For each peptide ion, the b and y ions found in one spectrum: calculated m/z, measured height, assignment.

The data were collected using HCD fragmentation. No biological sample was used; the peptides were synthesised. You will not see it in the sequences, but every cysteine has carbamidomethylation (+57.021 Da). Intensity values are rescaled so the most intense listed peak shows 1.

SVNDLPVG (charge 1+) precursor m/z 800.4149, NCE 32
626.314:0.020 = b6;529.262:0.080 = b5;416.178:0.770 = b4;385.245:0.080 = y4
301.151:0.140 = b3;272.160:1.000 = y3;187.108:0.380 = b2;175.108:0.040 = y2

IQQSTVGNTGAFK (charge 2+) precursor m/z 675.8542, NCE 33
1237.617:0.010 = y12;1109.559:0.530 = y11;981.500:0.560 = y10;894.468:0.290 = y9
793.420:0.360 = y8;694.352:0.910 = y7;637.330:0.110 = y6;619.312:0.020 = y12^2
555.283:0.020 = y11^2;523.287:0.180 = y5;457.241:0.030 = b4;422.240:0.190 = y4
397.214:0.010 = y8^2;370.208:0.200 = b3;365.218:0.060 = y3;294.181:0.190 = y2
242.150:1.000 = b2;147.113:0.100 = y1

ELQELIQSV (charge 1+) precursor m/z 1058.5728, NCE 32
941.494:0.020 = b8;854.462:0.020 = b7;726.403:0.200 = b6;613.319:0.830 = b5
559.345:0.010 = y5;500.235:0.970 = b4;446.261:0.030 = y4;371.193:1.000 = b3
333.177:0.110 = y3;243.134:0.310 = b2;205.118:0.010 = y2;118.086:0.030 = y1

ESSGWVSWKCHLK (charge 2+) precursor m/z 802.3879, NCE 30
1387.694:0.090 = y11;1057.561:0.550 = y8;958.493:1.000 = y7;871.461:0.230 = y6
737.867:0.310 = y12^2;729.335:0.100 = b12^2;694.351:0.320 = y11^2;685.381:0.360 = y5
672.793:0.130 = b11^2;650.835:0.190 = y10^2;646.283:0.080 = b6;622.324:0.090 = y9^2
557.286:0.250 = y4;547.215:0.170 = b5;397.256:0.190 = y3;260.197:0.200 = y2
147.113:0.140 = y1

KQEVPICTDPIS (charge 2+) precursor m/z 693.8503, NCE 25
1168.567:0.030 = b10;1071.514:0.890 = b9;1001.497:0.020 = y9;956.487:0.080 = b8
902.429:0.690 = y8;855.439:0.110 = b7;695.409:0.290 = b6;692.292:0.110 = y6
641.329:0.160 = b11^2;584.787:0.710 = b10^2;582.325:0.040 = b5;536.261:0.180 = b9^2
532.261:0.030 = y5;485.272:1.000 = b4;431.214:0.070 = y4;428.223:0.040 = b7^2
386.203:0.050 = b3;316.187:0.590 = y3;257.161:0.030 = b2;219.134:0.010 = y2

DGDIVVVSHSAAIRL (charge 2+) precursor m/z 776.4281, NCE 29
1264.653:0.030 = b13;1151.690:0.420 = y11;1080.532:0.020 = b11;1052.621:0.900 = y10
1009.495:0.040 = b10;953.553:0.970 = y9;922.463:0.030 = b9;854.484:1.000 = y8
785.404:0.030 = b8;767.452:0.490 = y7;718.915:0.100 = y14^2;710.881:0.060 = b14^2
698.372:0.080 = b7;690.404:0.050 = y13^2;632.890:0.160 = y12^2;630.393:0.260 = y6
599.304:0.390 = b6;576.348:0.310 = y11^2;543.361:0.090 = y5;526.814:0.290 = y10^2
500.235:0.640 = b5;477.280:0.110 = y9^2;472.324:0.060 = y4;427.746:0.080 = y8^2
401.287:0.040 = y3;401.167:0.680 = b4;384.230:0.030 = y7^2;288.203:0.090 = y2
288.083:0.660 = b3;173.056:0.030 = b2

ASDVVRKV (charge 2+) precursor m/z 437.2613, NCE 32
802.478:0.360 = y7;756.436:0.050 = b7;715.446:1.000 = y6;628.341:0.030 = b6
600.419:0.640 = y5;501.351:0.870 = y4;402.282:0.200 = y3;401.743:0.520 = y7^2
378.722:0.030 = b7^2;373.172:0.040 = b4;358.227:0.210 = y6^2;300.713:0.200 = y5^2
274.103:0.250 = b3;251.179:0.030 = y4^2;246.181:0.070 = y2;159.076:0.230 = b2
118.086:0.050 = y1

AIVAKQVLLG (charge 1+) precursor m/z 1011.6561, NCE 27
936.624:1.000 = b9;827.535:0.050 = y8;823.540:0.850 = b8;728.466:0.090 = y7
710.456:0.850 = b7;657.429:0.120 = y6;611.388:0.540 = b6;529.334:0.030 = y5
483.329:0.180 = b5;355.234:0.230 = b4;284.197:0.210 = b3;185.128:0.050 = b2

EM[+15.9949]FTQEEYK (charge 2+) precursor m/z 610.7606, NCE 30
944.436:1.000 = y7;797.368:0.690 = y6;696.320:0.420 = y5;568.261:0.330 = y4
546.239:0.030 = y8^2;472.722:0.070 = y7^2;439.219:0.130 = y3;424.154:0.040 = b3
399.187:0.020 = y6^2;310.176:0.350 = y2;277.085:0.210 = b2;147.113:0.200 = y1

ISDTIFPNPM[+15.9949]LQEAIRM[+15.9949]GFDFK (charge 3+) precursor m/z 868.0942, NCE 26
1245.618:0.090 = b11;1245.096:0.080 = y21^2;1201.580:0.100 = y20^2;1144.066:0.060 = y19^2
1093.542:0.160 = y18^2;1037.000:0.800 = y17^2;1029.519:0.020 = y8;963.466:1.000 = y16^2
914.940:0.030 = y15^2;857.918:0.130 = y14^2;677.350:0.030 = b6;530.282:0.090 = b5
417.198:0.230 = b4;316.150:0.050 = b3;294.181:0.060 = y2;201.123:0.090 = b2
147.113:0.040 = y1

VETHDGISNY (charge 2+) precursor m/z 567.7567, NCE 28
1035.438:0.120 = y9;953.432:0.710 = b9;906.395:0.260 = y8;839.389:0.600 = b8
752.357:1.000 = b7;639.273:0.270 = b6;582.252:0.150 = b5;477.220:0.100 = b9^2
467.225:0.120 = b4;420.198:0.080 = b8^2;383.156:0.150 = y3;376.682:0.040 = b7^2
296.124:0.390 = y2;229.118:0.310 = b2;182.081:0.790 = y1

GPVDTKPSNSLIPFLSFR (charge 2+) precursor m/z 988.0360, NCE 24
1721.922:0.010 = y15;1606.895:0.030 = y14;1566.853:0.040 = b15;1505.848:0.040 = y13
1377.753:1.000 = y12;1280.700:0.030 = y11;1209.647:0.310 = b12;1193.668:0.020 = y10
1096.563:0.030 = b11;1079.625:0.050 = y9;992.593:0.020 = y8;983.479:0.030 = b10
959.525:0.010 = y17^2;910.999:0.020 = y16^2;896.447:0.030 = b9;879.509:0.060 = y7
861.465:0.100 = y15^2;803.951:0.360 = y14^2;782.404:0.010 = b8;766.425:0.570 = y6
753.427:0.120 = y13^2;695.372:0.020 = b7;689.380:0.030 = y12^2;669.372:0.010 = y5
598.320:0.450 = b6;522.303:0.020 = y4;470.225:0.330 = b5;409.219:0.070 = y3
369.177:0.130 = b4;322.187:0.020 = y2;254.150:0.040 = b3;175.119:0.040 = y1
155.081:0.030 = b2